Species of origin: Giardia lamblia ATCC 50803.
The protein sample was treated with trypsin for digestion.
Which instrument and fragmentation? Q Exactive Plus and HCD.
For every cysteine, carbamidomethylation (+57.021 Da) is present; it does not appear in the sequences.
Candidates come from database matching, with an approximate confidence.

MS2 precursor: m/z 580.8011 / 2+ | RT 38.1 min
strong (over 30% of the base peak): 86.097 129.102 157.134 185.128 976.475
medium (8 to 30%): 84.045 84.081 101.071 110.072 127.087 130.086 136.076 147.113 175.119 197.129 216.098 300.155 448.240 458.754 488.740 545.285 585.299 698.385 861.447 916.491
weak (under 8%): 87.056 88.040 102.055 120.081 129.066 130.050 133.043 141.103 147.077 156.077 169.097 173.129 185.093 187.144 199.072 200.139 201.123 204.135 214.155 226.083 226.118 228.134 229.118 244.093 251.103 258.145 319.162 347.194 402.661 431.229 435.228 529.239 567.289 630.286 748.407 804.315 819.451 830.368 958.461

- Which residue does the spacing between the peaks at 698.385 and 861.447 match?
  The residue mass of tyrosine (Y) is 163.063, which matches the gap of 163.062.

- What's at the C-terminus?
  Residue: lysine (K).

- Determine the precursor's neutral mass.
  Computed: 1159.588 Da. Method: (m/z − 1.00728) × 2.

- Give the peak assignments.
  * 147.113 = y1
* 347.194 = y3
* 448.240 = y4
* 585.299 = y5
* 698.385 = y6
* 861.447 = y7
* 431.229 = y7^2
* 976.475 = y8
* 488.740 = y8^2
* 545.285 = y9^2
* 185.128 = b2
* 300.155 = b3
* 129.102 = y1-H2O
* 130.086 = y1-NH3
* 258.145 = y2-H2O
* 567.289 = y5-H2O
* 958.461 = y8-H2O
* 157.134 = a2
* 201.123 = int LD-CO
* 229.118 = int LD
* 529.239 = int DYLH
* 84.045 = Imm-E-H2O
* 84.081 = Imm-K-NH3
* 86.097 = Imm-L/I
* 88.040 = Imm-D
* 102.055 = Imm-E
* 110.072 = Imm-H
* 136.076 = Imm-Y

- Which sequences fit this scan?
  * ALDYLHTAEK (prob. 0.99)